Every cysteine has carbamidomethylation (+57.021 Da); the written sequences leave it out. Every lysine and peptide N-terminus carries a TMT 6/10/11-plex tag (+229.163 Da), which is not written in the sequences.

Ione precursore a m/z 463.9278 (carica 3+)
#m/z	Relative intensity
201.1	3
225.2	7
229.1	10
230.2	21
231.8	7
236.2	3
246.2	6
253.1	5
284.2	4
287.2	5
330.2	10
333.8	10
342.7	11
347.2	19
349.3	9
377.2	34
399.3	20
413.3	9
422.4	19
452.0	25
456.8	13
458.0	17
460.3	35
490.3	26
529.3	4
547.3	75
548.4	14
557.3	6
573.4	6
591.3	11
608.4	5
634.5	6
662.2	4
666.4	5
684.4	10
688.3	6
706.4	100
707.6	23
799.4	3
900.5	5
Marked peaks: 229.1 (y2-NH3 or y6+++), 246.2 (y2), 330.2 (y3-NH3), 333.8 (y6-H2O++), 342.7 (y6++), 347.2 (y3), 349.3 (a1), 377.2 (b1), 413.3 (b5-H2O++), 422.4 (b5++), 456.8 (b6-H2O++), 458.0 (prec-H2O+++), 460.3 (y4), 490.3 (b2), 529.3 (y5-H2O), 547.3 (y5), 548.4 (y5 isotope), 573.4 (b3-H2O), 591.3 (b3), 608.4 (b9++), 666.4 (y6-H2O), 684.4 (y6), 688.3 (b4-H2O), 706.4 (b4), 707.6 (b4 isotope), 799.4 (y7), 900.5 (y8)
Suggested sequence: FITDHSITAR
Est. probability: 0.99
Modified residues: only the fixed ones | Chemical formula: C59[13C]4H101N16[15N]O18 | Theoretical neutral mass: 1388.7615 Da | Error: +0.0 ppm | Intensity explained: 81% | Backbone bonds with an ion: 9 of 9 | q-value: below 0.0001 | Source protein: Scavenger receptor cysteine-rich domain-containing protein DMBT1 (Dmbt1, Q60997) | Species: Mus musculus | Stretches of unproven order: none

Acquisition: Sample origin: Mus musculus. The proteins underwent trypsin digestion. Run on Orbitrap Eclipse. Fragments were measured at unit resolution, so match them within 0.5 m/z.